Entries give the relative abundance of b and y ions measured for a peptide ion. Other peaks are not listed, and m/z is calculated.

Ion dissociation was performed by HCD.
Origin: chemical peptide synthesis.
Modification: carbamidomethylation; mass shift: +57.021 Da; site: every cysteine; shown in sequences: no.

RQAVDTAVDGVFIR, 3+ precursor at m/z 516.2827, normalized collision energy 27
175.119 = 6 = y1
288.203 = 5 = y2
336.177 = 9 = b6++
356.204 = 3 = b3
371.696 = 8 = b7++
403.232 = 3 = y7++
421.230 = 3 = b8++
435.271 = 30 = y3
455.272 = 7 = b4
534.340 = 8 = y4
570.299 = 15 = b5
591.361 = 54 = y5
671.347 = 28 = b6
706.388 = 100 = y6
742.384 = 92 = b7
805.457 = 32 = y7
841.453 = 8 = b8
876.494 = 4 = y8
1013.501 = 8 = b10

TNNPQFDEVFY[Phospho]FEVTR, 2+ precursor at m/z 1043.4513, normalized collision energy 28
175.119 = 7 = y1
216.098 = 26 = b2
276.167 = 7 = y2
330.141 = 8 = b3
375.235 = 7 = y3
504.278 = 7 = y4
651.346 = 7 = y5
878.885 = 100 = y13++
894.376 = 18 = y6
935.906 = 8 = y14++
1041.444 = 49 = y7
1140.513 = 34 = y8
1269.555 = 10 = y9
1384.582 = 46 = y10
1531.651 = 43 = y11
1756.762 = 18 = y13

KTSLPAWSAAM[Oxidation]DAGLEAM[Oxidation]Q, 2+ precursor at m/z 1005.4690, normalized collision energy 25
147.076 = 26 = y1
230.150 = 6 = b2
294.112 = 100 = y2
317.182 = 6 = b3
365.149 = 71 = y3
430.266 = 84 = b4
494.192 = 26 = y4
598.356 = 29 = b6
607.276 = 13 = y5
664.297 = 26 = y6
702.335 = 10 = b14++
735.334 = 16 = y7
758.877 = 10 = b15++
784.435 = 58 = b7
823.398 = 26 = b16++
850.361 = 16 = y8
858.917 = 32 = b17++
871.467 = 26 = b8
932.434 = 32 = b18++
942.504 = 26 = b9
997.396 = 16 = y9
1013.541 = 19 = b10
1068.434 = 13 = y10
1139.471 = 10 = y11
1160.577 = 16 = b11
1226.503 = 19 = y12
1275.604 = 10 = b12
1346.641 = 19 = b13
1403.662 = 6 = b14
1412.582 = 6 = y13
1516.746 = 16 = b15
1580.672 = 10 = y15
1645.789 = 10 = b16
1716.826 = 3 = b17

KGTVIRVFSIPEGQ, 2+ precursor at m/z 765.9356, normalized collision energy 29
147.076 = 12 = y1
186.124 = 1 = b2
204.098 = 11 = y2
333.140 = 3 = y3
430.193 = 100 = y4
494.801 = 2 = b9++
499.324 = 1 = b5
543.277 = 3 = y5
551.343 = 7 = b10++
599.869 = 5 = b11++
664.390 = 12 = b12++
692.901 = 7 = b13++
754.493 = 2 = b7
901.562 = 4 = b8
988.594 = 4 = b9
1032.547 = 1 = y9
1101.678 = 55 = b10
1145.631 = 3 = y10
1327.773 = 4 = b12
1345.747 = 1 = y12
1384.795 = 2 = b13
1402.769 = 2 = y13

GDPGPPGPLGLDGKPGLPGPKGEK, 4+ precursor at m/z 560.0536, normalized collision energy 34
147.113 = 13 = y1
173.056 = 10 = b2
270.108 = 8 = b3
276.155 = 2 = y2
279.666 = 3 = y5++
327.130 = 21 = b4
327.191 = 8 = y10+++
333.177 = 11 = y3
356.703 = 36 = y7++
388.896 = 10 = y12+++
413.245 = 2 = y8++
424.183 = 7 = b5
427.238 = 6 = y13+++
441.756 = 2 = y9++
461.272 = 2 = y4
464.933 = 4 = y14+++
483.940 = 9 = y15+++
490.282 = 94 = y10++
521.235 = 1 = b6
553.986 = 17 = y17+++
554.330 = 21 = y11++
558.325 = 10 = y5
572.993 = 8 = y18+++
578.257 = 3 = b7
582.840 = 24 = y12++
605.344 = 52 = y19+++
615.346 = 15 = y6
637.695 = 55 = y20+++
640.354 = 37 = y13++
656.702 = 10 = y21+++
689.053 = 3 = y22+++
696.896 = 11 = y14++
712.399 = 100 = y7
725.407 = 61 = y15++
781.949 = 15 = y16++
825.483 = 3 = y8
830.475 = 11 = y17++
858.986 = 12 = y18++
882.504 = 7 = y9
907.512 = 39 = y19++
958.499 = 2 = b11
979.557 = 66 = y10
984.549 = 1 = y21++
1164.674 = 3 = y12
1279.700 = 2 = y13